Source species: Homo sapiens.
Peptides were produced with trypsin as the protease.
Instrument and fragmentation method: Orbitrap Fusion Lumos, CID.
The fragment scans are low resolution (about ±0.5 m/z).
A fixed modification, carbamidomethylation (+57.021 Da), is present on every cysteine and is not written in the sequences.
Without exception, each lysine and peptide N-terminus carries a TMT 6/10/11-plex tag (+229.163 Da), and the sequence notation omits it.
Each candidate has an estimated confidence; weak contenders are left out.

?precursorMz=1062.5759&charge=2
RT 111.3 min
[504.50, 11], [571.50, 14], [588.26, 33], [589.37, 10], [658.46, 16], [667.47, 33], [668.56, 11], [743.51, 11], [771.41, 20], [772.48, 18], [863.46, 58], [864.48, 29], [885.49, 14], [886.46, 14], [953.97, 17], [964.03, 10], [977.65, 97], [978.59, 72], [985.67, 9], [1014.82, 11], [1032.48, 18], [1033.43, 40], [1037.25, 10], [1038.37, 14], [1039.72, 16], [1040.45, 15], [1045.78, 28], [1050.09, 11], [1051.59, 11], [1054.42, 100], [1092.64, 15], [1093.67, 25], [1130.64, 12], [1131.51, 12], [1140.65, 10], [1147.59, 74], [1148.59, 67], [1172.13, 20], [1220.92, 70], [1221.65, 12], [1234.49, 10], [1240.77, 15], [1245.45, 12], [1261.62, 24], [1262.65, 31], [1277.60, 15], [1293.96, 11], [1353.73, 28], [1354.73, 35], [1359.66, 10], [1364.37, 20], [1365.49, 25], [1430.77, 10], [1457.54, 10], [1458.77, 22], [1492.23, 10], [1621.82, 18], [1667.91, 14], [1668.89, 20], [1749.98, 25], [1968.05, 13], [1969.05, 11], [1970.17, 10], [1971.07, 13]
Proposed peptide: NINSINFDNPVYQK (very high)
Mods: only the fixed ones | Calculated monoisotopic mass: 2123.1417 Da | Precursor error: -2.1 ppm | Share of listed intensity explained: 48% | Bond coverage: 8 of 13 | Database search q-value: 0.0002 | Protein match: Low-density lipoprotein receptor (LDLR, P01130) | Protein positions: 817-830 | Taxon: Homo sapiens | Order not fixed by the main ion series: N1-I2, N3-S4, P10-V11, Y12-K14
Labelled peaks:
- 1054.42: prec-NH3 2+
- 977.65: y6
- 1147.59: b8
- 978.59: y6 isotope
- 1148.59: b8 isotope
- 863.46: y5
- 667.47: y3
- 864.48: y5 isotope
- 1353.73: y9
- 1261.62: b9
- 771.41: b5
- 1032.48: b7
- 658.46: b4
- 1092.64: y7
- 885.49: b6
- 1667.91: y12
- 1221.65: y8-H2O
- 1130.64: b8-NH3
- 668.56: y3 isotope
- 743.51: a5